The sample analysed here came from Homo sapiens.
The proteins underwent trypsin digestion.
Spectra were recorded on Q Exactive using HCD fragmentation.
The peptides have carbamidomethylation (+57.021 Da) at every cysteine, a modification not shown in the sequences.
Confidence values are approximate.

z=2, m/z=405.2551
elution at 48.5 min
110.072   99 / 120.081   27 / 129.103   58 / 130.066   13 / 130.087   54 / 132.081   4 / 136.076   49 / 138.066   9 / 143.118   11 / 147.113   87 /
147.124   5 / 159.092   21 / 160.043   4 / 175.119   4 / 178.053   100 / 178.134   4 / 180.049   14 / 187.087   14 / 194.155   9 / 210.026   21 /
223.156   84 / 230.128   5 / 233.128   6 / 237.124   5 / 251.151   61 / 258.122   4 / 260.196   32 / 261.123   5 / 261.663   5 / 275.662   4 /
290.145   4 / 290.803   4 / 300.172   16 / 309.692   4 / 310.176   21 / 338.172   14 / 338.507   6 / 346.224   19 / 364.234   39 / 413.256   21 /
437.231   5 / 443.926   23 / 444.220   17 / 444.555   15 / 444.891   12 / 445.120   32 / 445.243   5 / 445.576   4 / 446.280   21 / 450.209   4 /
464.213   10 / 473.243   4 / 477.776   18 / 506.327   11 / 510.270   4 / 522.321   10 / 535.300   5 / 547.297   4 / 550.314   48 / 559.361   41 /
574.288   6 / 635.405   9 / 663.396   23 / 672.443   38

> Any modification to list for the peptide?
None to report.

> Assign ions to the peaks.
imm. H 110.072
y1 147.113
a2 223.156
b2 251.151
y1-H2O 129.103
y1-NH3 130.087
b5 550.314
y5 559.361
y6 672.443
y2 260.196
b6 663.396
a5 522.321
a6 635.405
b5++ 275.662

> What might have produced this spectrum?
HLNKGIK
Match confidence: very likely, 85%
Other candidates: something else, long shot, 15%

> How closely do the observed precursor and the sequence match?
Using the theoretical m/z of 405.2532, one obtains an error of +4.6 ppm.

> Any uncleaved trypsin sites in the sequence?
1; cleavage was missed after K4.

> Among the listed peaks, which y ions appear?
y1, y2, y5 and y6.

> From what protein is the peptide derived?
Glutamine synthetase (GLUL, P15104), residues 8 to 14.